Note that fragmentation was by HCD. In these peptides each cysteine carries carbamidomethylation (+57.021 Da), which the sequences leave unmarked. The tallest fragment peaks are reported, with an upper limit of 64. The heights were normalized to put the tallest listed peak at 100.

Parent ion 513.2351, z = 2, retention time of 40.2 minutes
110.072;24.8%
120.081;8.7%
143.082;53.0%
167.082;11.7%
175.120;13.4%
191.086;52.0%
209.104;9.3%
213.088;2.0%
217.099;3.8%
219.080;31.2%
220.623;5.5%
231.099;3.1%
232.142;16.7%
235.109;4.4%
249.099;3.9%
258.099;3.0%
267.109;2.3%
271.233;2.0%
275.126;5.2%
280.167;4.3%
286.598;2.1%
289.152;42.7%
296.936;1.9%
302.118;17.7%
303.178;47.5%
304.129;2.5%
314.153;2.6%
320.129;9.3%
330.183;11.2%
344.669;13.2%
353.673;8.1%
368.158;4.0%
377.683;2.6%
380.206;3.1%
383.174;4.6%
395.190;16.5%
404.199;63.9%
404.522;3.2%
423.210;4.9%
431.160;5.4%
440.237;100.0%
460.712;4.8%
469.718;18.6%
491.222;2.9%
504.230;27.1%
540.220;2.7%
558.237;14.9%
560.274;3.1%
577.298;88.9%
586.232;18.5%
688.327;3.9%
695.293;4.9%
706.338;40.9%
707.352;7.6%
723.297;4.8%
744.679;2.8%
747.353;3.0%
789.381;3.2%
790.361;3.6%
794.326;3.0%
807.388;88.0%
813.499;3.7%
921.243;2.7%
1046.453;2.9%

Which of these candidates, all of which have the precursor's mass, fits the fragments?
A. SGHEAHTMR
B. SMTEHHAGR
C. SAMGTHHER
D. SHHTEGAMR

B, sequence SMTEHHAGR. b and y ions with a match: 2 for A, 17 for B, 2 for C and 2 for D.

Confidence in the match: 99%
Fragment annotation: {"110.072": "immonium H", "175.120": "y1+", "191.086": "a2+", "209.104": "internal HA", "213.088": "internal TE-H2O", "219.080": "b2+", "220.623": "y4++", "231.099": "internal TE", "232.142": "y2+", "249.099": "internal EH-H2O", "267.109": "internal EH", "275.126": "internal HH", "289.152": "y5++", "302.118": "b3-H2O+", "303.178": "y3+", "320.129": "b3+", "344.669": "y6-H2O++", "353.673": "y6++", "368.158": "internal TEH", "395.190": "y7-H2O++", "404.199": "y7++", "423.210": "y4-NH3+", "431.160": "b4-H2O+", "440.237": "y4+", "460.712": "y8-H2O++", "469.718": "y8++", "504.230": "precursor-H2O++", "558.237": "a5+", "560.274": "y5-NH3+", "577.298": "y5+", "586.232": "b5+", "688.327": "y6-H2O+", "695.293": "a6+", "706.338": "y6+", "723.297": "b6+", "789.381": "y7-H2O+", "790.361": "y7-NH3+", "794.326": "b7+", "807.388": "y7+"}